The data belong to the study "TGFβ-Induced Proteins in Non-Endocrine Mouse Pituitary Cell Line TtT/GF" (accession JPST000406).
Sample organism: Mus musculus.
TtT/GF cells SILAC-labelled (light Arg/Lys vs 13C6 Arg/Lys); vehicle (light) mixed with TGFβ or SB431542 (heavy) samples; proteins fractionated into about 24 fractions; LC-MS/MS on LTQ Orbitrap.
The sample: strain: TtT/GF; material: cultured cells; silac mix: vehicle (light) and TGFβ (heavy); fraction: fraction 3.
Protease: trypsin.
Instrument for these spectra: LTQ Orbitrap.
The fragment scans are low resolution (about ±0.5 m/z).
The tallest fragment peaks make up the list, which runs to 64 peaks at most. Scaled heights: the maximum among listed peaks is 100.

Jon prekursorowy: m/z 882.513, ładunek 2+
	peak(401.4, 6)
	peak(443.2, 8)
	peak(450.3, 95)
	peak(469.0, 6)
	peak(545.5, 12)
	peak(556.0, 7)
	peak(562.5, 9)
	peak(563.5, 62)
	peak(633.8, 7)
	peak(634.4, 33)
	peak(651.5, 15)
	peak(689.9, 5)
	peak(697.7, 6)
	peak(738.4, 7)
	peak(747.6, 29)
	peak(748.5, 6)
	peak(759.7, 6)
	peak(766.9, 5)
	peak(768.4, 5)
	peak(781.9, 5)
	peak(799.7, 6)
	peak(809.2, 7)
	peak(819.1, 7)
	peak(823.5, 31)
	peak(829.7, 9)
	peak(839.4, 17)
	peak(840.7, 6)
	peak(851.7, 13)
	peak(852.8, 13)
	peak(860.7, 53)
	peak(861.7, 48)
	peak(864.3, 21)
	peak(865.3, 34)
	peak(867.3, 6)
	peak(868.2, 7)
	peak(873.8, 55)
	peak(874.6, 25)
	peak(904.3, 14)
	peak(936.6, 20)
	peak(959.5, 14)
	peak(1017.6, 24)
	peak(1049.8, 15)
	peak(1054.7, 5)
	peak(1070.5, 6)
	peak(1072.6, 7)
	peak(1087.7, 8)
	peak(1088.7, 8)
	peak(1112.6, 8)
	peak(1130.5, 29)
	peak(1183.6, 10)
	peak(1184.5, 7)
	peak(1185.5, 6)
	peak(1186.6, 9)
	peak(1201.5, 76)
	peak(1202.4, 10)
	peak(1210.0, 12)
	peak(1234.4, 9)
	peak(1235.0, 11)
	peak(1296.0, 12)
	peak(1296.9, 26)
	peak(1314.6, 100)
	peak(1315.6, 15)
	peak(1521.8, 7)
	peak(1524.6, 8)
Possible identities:
1) LEDTAFQVLLALPLSK[Label:13C(6)] [99%]
Formula: C76[13C]6H136N18O24
Intensity explained: 60%
Backbone bonds with an ion: 9 of 15
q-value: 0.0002
From protein: Leucine-rich PPR motif-containing protein, mitochondrial (Lrpprc, Q6PB66)
Position in protein: 349-364
Species: Mus musculus
Neutral mass: 1763.011 Da
What each peak is: 450.3 y4; 545.5 y5-H2O; 563.5 y5; 634.4 y6; 747.6 y7; 748.5 y7 isotope; 860.7 y8; 873.8 parent-H2O(2+); 904.3 b8; 959.5 y9; 1017.6 b9; 1087.7 y10; 1112.6 b10-H2O; 1130.5 b10; 1183.6 b11-H2O; 1201.5 b11; 1202.4 b11 isotope; 1235.0 y11; 1296.9 b12-H2O; 1314.6 b12; 1315.6 b12 isotope; 1521.8 y14